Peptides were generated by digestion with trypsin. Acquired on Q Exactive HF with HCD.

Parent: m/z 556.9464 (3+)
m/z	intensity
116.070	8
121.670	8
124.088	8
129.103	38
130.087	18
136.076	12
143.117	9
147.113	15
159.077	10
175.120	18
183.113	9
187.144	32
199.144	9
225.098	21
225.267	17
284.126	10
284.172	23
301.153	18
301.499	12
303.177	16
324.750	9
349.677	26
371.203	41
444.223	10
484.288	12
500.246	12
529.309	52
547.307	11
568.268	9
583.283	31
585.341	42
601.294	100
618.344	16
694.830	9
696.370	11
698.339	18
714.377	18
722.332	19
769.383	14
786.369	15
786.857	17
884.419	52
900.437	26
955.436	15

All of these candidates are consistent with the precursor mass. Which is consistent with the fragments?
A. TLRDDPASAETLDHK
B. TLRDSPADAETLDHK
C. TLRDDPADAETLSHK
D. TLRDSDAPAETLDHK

Answer: C
The b and y ions that match come to 8 for A, 4 for B, 14 for C and 2 for D.

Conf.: high, 99%
Peak labels: 601.294 (b5) | 884.419 (b8) | 585.341 (y5) | 371.203 (y3) | 129.103 (y1-H2O) | 187.144 (a2) | 583.283 (b5-H2O) | 900.437 (y8) | 349.677 (b6²⁺) | 284.172 (y2) | 225.098 (int. SH) | 714.377 (y6) | 130.087 (y1-NH3) | 698.339 (b6) | 301.153 (b5²⁺) | 147.113 (y1) | 955.436 (b9) | 769.383 (b7) | 500.246 (int. LRDD) | 484.288 (y4) | 696.370 (y6-H2O) | 284.126 (int. DPA)